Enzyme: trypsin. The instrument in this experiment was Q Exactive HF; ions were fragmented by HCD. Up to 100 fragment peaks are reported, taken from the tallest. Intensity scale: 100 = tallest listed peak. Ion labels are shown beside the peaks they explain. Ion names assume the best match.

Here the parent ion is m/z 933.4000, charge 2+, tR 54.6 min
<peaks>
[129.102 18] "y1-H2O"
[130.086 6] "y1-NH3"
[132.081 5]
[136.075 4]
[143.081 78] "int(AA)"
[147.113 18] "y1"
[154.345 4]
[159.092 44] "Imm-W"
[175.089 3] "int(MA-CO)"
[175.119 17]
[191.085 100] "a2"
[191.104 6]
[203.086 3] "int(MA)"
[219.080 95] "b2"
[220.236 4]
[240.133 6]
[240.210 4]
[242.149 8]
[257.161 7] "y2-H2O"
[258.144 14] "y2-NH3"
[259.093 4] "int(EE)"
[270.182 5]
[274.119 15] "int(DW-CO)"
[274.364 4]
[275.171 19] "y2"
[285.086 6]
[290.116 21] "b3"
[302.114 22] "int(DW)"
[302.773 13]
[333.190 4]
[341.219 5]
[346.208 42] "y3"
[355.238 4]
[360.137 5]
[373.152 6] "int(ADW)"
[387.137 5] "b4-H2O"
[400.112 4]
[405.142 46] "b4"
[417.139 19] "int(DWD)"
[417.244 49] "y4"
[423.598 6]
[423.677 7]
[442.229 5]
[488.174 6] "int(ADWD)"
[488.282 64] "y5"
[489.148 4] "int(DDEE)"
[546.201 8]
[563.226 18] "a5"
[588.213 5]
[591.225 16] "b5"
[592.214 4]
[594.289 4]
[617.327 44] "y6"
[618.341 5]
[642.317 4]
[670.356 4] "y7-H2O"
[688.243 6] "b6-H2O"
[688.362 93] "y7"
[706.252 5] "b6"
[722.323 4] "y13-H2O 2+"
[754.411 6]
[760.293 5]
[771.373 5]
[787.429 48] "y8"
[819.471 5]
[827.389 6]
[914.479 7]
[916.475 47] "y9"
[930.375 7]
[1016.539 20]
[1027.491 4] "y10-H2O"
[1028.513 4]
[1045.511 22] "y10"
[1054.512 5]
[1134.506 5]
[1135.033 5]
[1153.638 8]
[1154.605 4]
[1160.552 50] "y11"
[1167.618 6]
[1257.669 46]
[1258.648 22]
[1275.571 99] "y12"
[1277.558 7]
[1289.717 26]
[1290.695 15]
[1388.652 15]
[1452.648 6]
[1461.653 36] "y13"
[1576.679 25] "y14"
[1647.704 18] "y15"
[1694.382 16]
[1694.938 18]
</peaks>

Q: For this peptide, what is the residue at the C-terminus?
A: That is lysine (K).

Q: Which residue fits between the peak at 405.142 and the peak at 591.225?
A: gap=186.083; residue=tryptophan (W); residue mass=186.079

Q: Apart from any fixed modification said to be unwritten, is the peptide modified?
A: No modifications to list.

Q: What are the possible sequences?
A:
* SMADWDDEEVAEAAAQK	confident, 99%

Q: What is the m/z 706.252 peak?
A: The signal at m/z 706.252 corresponds to b6, namely the first 6 residues (SMADWD), charge 1+.

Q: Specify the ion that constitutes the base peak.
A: m/z 191.085 is a2: the first 2 residues (SM), charge 1+, minus CO.

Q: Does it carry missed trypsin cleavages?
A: No.

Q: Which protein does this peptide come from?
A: LP03547p (Srlp, Q9VG69), residues 312 to 328.